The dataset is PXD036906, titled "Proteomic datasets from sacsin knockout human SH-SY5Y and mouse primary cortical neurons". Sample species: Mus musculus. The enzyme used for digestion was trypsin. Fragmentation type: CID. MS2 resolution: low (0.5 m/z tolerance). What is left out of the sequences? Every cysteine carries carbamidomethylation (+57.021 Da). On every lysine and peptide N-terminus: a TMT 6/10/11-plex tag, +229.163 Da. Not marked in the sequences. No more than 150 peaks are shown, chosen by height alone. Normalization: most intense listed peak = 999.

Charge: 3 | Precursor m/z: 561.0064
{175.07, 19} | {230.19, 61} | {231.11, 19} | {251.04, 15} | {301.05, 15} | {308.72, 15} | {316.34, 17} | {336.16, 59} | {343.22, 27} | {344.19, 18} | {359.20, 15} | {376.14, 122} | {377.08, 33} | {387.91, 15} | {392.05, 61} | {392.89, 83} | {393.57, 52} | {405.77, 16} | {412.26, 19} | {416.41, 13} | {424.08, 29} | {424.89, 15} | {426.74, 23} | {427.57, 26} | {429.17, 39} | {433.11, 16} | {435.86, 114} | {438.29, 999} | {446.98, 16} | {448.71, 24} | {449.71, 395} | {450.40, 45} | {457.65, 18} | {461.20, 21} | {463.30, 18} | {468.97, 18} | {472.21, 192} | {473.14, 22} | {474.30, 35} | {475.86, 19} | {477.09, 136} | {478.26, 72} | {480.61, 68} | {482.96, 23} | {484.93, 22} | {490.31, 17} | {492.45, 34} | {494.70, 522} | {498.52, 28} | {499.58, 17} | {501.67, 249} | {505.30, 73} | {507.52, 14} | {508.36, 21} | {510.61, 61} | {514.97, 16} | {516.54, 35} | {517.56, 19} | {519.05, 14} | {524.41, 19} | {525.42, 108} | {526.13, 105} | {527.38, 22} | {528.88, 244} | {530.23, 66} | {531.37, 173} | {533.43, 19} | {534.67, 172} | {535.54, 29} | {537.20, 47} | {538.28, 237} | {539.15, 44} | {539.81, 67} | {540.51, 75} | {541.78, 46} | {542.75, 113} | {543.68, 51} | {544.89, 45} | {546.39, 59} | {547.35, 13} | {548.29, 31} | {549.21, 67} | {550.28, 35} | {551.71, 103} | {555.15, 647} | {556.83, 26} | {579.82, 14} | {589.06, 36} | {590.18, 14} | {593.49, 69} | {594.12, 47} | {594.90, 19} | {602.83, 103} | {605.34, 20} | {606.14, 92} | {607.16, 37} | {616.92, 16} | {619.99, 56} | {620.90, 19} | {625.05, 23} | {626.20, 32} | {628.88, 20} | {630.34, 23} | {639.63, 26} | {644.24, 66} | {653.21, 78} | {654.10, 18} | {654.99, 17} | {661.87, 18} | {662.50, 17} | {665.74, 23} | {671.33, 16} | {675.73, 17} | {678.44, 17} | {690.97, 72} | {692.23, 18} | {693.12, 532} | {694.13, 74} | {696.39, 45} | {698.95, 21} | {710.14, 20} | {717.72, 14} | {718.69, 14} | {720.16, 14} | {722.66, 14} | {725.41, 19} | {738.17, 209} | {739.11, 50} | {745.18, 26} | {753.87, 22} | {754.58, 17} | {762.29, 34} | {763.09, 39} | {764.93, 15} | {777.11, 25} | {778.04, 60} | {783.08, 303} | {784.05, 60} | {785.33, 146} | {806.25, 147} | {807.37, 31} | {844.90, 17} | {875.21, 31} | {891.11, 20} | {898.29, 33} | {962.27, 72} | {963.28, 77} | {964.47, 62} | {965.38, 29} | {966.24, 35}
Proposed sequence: APLGGIHISETK - confident
Modified residues: only the fixed ones | Monoisotopic mass: 1679.9976 Da | Precursor error: -0.1 ppm | Explained intensity: 43% | Protein: Disco-interacting protein 2 homolog A (Dip2a, Q8BWT5) | Protein positions: 855-866 | Organism: Mus musculus
Peak assignments: b7++ 438.29 | prec-H2O+++ 555.15 | y4+ 693.12 | b8++ 494.70 | y7++ 528.88 | b9++ 538.28 | b6+ 738.17 | y6++ 472.21 | y5+ 806.25 | y2+ 477.09 | y1+ 376.14 | b10++ 602.83 | y3+ 606.14 | y4+ isotope 694.13 | b6+ isotope 739.11 | y1+ isotope 377.08 | y5+ isotope 807.37